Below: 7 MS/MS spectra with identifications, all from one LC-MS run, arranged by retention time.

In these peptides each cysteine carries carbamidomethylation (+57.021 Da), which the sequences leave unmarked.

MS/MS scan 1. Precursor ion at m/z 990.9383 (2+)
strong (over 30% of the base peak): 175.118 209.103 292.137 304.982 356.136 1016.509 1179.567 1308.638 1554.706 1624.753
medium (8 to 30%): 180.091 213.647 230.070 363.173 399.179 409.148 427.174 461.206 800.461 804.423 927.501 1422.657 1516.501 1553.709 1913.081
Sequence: M(ox)AHAMNEYPDSCAVLVR selected as M+1
ID confidence: 0.90
Monoisotopic mass: 1978.8699 Da | Share of listed intensity explained: 70%
Identified fragments: 175.118 y1 | 1016.509 y9 | 1179.567 y10 | 1308.638 y11 | 1422.657 y12 | 1553.709 y13 | 1624.753 y14 | 356.136 b3 | 427.174 b4 | 292.137 b3-CH4SO | 363.173 b4-CH4SO | 399.179 a4 | 209.103 internal AH | 1554.706 y13 isotope

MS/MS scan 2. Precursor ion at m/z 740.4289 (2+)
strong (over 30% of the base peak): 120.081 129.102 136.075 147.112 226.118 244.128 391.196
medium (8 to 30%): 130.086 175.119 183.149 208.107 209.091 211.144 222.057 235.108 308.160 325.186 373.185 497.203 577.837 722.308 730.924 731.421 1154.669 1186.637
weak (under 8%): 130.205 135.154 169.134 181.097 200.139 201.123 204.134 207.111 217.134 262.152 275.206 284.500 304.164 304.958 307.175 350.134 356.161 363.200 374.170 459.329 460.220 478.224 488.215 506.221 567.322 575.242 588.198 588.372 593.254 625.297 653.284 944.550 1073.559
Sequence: QPVPLEQVEALKK selected as M+1
ID confidence: 0.99
Monoisotopic mass: 1477.8504 Da | Share of listed intensity explained: 47%
Identified fragments: 147.112 y1 | 275.206 y2 | 459.329 y4 | 588.372 y5 | 944.550 y8 | 1154.669 y10 | 577.837 y10++ | 226.118 b2 | 325.186 b3 | 129.102 y1-H2O | 130.086 y1-NH3 | 208.107 b2-H2O | 209.091 b2-NH3 | 307.175 b3-H2O | 308.160 b3-NH3 | 1073.559 b10-H2O | 1186.637 b11-H2O | 730.924 precursor-H2O++ | 731.421 precursor-NH3++

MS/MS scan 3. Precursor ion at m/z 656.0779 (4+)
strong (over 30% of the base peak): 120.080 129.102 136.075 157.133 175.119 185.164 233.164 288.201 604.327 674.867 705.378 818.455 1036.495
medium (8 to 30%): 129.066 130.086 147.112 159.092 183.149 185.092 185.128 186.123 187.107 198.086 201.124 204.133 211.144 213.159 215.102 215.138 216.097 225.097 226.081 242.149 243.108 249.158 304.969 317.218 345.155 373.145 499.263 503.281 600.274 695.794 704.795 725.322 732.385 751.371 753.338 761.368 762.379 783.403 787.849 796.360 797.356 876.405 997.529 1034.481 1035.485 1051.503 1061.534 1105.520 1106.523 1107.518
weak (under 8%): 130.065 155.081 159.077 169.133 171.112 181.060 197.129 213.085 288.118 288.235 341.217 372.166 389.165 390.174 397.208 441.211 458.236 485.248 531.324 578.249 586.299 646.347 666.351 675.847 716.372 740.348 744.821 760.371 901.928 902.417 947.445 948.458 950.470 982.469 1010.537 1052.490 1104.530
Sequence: ALGAADLMEHHSGSQSPLLTTGELGK selected as M+1
ID confidence: 0.90
Monoisotopic mass: 2619.2963 Da | Share of listed intensity explained: 28%
Identified fragments: 147.112 y1 | 204.133 y2 | 317.218 y3 | 503.281 y5 | 604.327 y6 | 705.378 y7 | 818.455 y8 | 1061.534 y20++ | 185.128 b2 | 242.149 b3 | 753.338 b15++ | 901.928 b18++ | 129.102 y1-H2O | 130.086 y1-NH3 | 186.123 y2-H2O | 187.107 y2-NH3 | 744.821 b15-NH3++ | 787.849 b16-H2O++ | 157.133 a2 | 288.118 internal TGE | 389.165 internal TTGE

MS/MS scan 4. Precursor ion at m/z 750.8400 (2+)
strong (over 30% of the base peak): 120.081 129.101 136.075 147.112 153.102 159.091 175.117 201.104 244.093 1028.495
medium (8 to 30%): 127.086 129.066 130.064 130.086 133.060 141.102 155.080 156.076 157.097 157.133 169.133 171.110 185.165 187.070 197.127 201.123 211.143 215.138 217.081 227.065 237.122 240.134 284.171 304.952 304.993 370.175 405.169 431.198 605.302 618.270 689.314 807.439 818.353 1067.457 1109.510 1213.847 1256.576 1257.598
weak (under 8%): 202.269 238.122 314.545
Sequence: DQPMPLEAWCPR selected as M+1
ID confidence: 0.99
Monoisotopic mass: 1498.6697 Da | Share of listed intensity explained: 28%
Identified fragments: 175.117 y1 | 618.270 y4 | 689.314 y5 | 818.353 y6 | 1028.495 y8 | 1256.576 y10 | 244.093 b2 | 227.065 b2-NH3 | 159.091 immonium W

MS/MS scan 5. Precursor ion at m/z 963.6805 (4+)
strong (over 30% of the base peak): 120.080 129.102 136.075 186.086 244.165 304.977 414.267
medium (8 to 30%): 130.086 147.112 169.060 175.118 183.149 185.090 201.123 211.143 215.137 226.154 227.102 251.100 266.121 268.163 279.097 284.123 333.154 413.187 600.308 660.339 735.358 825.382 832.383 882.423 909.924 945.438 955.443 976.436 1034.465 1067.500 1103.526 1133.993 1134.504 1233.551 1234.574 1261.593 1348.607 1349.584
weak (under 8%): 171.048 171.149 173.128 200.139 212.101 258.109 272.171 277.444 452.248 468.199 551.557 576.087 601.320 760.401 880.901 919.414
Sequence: ANFPLGPSPEGPMASMSTMEPHHVN(deam)GSLGSGDMDGLPK selected as M+1
ID confidence: 0.90
Monoisotopic mass: 3849.7107 Da | Share of listed intensity explained: 62%
Identified fragments: 147.112 y1 | 244.165 y2 | 414.267 y4 | 660.339 y6 | 832.383 y8 | 919.414 y9 | 976.436 y10 | 1348.607 y14 | 909.924 y18++ | 186.086 b2 | 333.154 b3 | 600.308 b6 | 1133.993 b22++ | 129.102 y1-H2O | 130.086 y1-NH3 | 226.154 y2-H2O | 169.060 b2-NH3 | 173.128 internal SL-CO | 183.149 internal PL-CO | 185.090 internal PS | 201.123 internal SL | 211.143 internal PL | 227.102 internal PE | 268.163 internal PLG | 284.123 internal PEG | 452.248 internal PLGPS | 120.080 immonium F | 1134.504 b22++ isotope

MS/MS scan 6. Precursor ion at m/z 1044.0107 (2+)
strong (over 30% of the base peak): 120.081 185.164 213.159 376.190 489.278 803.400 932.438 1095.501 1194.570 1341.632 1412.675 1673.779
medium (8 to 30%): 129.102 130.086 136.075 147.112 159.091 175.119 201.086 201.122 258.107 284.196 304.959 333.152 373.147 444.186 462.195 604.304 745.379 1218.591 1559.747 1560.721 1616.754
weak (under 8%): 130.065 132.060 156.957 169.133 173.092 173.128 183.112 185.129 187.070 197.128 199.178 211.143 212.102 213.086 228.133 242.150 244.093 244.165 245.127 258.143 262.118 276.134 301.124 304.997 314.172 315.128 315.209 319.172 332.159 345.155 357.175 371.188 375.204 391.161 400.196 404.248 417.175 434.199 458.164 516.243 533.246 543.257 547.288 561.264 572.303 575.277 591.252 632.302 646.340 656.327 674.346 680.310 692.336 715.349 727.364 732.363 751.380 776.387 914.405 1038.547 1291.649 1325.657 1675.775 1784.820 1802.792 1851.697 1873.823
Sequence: VLAEGGFAFVYEAQDLGSGR selected as M+1
ID confidence: 0.99
Monoisotopic mass: 2085.0167 Da | Share of listed intensity explained: 71%
Identified fragments: 175.119 y1 | 319.172 y3 | 376.190 y4 | 489.278 y5 | 604.304 y6 | 732.363 y7 | 803.400 y8 | 932.438 y9 | 1095.501 y10 | 1194.570 y11 | 1341.632 y12 | 1412.675 y13 | 1559.747 y14 | 1616.754 y15 | 1673.779 y16 | 213.159 b2 | 284.196 b3 | 674.346 b7 | 745.379 b8 | 1784.820 y17-H2O | 727.364 b8-H2O | 185.164 a2 | 173.092 internal AE-CO | 185.129 internal LA | 187.070 internal EG | 201.086 internal AE | 244.093 internal QD | 258.107 internal AEG | 258.143 internal LGS | 262.118 internal GGF | 276.134 internal GFA | 314.172 internal LAE | 315.128 internal AQD | 333.152 internal GGFA | 357.175 internal QDL | 371.188 internal LAEG | 391.161 internal EGGF | 120.081 immonium F | 136.075 immonium Y

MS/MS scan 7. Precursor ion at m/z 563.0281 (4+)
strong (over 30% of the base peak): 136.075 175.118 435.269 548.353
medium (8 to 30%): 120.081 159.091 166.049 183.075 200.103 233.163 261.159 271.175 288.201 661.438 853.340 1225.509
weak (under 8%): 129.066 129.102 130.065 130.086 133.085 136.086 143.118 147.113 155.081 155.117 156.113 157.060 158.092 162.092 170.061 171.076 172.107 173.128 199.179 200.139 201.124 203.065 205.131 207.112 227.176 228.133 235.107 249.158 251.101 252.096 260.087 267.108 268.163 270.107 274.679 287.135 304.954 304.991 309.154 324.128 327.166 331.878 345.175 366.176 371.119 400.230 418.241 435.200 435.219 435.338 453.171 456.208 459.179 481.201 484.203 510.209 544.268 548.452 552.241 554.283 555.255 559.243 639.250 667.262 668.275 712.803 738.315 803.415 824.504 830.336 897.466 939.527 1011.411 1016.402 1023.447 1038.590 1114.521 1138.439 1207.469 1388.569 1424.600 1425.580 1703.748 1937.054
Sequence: AQSDGIWGEHEVDYILFLR selected as M+1
ID confidence: 0.99
Monoisotopic mass: 2247.0960 Da | Share of listed intensity explained: 75%
Identified fragments: 175.118 y1 | 288.201 y2 | 435.269 y3 | 548.353 y4 | 274.679 y4++ | 661.438 y5 | 824.504 y6 | 939.527 y7 | 1038.590 y8 | 200.103 b2 | 287.135 b3 | 459.179 b5 | 1424.600 b13 | 712.803 b13++ | 158.092 y1-NH3 | 271.175 y2-NH3 | 418.241 y3-NH3 | 183.075 b2-NH3 | 270.107 b3-NH3 | 172.107 a2 | 199.179 internal IL-CO | 203.065 internal SD | 227.176 internal IL | 233.163 internal LF-CO | 260.087 internal SDG | 261.159 internal LF | 267.108 internal EH | 324.128 internal GEH | 366.176 internal HEV | 453.171 internal GEHE | 481.201 internal HEVD | 510.209 internal WGEH | 120.081 immonium F | 136.075 immonium Y | 159.091 immonium W

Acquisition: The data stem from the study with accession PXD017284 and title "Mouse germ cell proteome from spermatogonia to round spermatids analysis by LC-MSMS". Organism(s): Mus musculus. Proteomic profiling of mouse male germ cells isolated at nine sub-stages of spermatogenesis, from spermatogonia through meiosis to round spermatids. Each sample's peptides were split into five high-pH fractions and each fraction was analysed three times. Sample conditions: material: male germ cells; fraction: fraction 2. Digestion of the proteins employed trypsin. How were the spectra acquired? On Q Exactive HF, using HCD.